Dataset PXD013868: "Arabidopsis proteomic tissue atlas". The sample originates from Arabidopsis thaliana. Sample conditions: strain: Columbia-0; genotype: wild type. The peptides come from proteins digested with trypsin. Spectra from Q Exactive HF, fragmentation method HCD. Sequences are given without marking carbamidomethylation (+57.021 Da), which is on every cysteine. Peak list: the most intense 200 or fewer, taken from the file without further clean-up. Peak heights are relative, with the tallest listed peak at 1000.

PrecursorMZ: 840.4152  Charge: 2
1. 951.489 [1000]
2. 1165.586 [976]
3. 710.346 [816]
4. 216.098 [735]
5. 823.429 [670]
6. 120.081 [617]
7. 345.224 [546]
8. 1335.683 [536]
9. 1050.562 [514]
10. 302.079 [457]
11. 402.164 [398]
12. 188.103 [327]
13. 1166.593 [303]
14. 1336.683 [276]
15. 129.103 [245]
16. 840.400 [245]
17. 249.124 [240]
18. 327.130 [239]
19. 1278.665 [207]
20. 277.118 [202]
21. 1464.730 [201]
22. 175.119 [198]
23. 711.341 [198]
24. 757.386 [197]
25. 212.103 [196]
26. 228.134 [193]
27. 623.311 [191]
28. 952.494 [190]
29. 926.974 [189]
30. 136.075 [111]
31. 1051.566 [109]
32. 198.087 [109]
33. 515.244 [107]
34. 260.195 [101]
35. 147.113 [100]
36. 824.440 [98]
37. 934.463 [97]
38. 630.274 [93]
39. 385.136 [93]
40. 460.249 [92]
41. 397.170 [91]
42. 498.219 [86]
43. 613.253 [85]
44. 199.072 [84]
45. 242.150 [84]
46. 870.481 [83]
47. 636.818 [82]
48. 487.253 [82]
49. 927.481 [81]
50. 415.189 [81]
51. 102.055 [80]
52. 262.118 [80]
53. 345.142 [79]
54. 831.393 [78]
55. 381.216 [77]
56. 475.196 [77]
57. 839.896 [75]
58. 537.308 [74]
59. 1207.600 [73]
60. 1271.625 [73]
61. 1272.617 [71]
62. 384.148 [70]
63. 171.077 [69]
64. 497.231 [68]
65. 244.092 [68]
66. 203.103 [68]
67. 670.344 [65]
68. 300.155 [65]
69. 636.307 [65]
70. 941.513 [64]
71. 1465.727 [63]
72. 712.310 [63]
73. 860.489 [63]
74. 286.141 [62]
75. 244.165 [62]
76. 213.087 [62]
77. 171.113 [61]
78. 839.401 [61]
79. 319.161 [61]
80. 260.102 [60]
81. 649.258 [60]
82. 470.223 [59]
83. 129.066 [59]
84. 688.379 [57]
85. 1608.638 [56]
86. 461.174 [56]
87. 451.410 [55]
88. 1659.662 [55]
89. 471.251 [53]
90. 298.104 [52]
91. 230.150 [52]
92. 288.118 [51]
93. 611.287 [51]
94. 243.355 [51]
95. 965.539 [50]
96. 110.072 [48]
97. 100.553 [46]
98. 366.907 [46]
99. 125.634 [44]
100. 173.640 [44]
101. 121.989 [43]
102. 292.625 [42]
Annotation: 951.489: y8, 1165.586: y10, 710.346: y6, 216.098: b2, 823.429: y7, 345.224: y3, 1335.683: y12, 1050.562: y9, 402.164: b4, 188.103: a2, 1166.593: y10 M+1, 1336.683: y12 M+1, 327.130: b3-H2O, 1278.665: y11, 1464.730: y13, 175.119: y1, 711.341: b7-H2O, 228.134: internal VQ, 623.311: y5, 952.494: y8 M+1, 136.075: imm Y, 1051.566: y9 M+1, 198.087: b2-H2O, 515.244: b5, 824.440: y7 M+1, 934.463: y8-NH3, 630.274: b6, 385.136: b4-NH3, 460.249: y4, 498.219: b5-NH3, 613.253: b6-NH3, 199.072: b2-NH3, 242.150: internal QL, 487.253: a5, 102.055: imm E, 345.142: b3, 384.148: b4-H2O, 497.231: b5-H2O, 300.155: internal EGL, 1465.727: y13 M+1, 712.310: b7-NH3, 286.141: internal GLD, 171.113: internal GL, 288.118: internal TEG
Peptide call: NTEGLDVQLSYDGLR
Confidence: 99%
Molecular formula: C71H114N20O27 | Precursor mass error: -0.2 ppm | Intensity explained: 65% | Cleavages seen: 12 of 14 | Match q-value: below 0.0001 | Precursor neutral mass: 1678.816 Da | Stretches of unproven order: N1-T2, G13-L14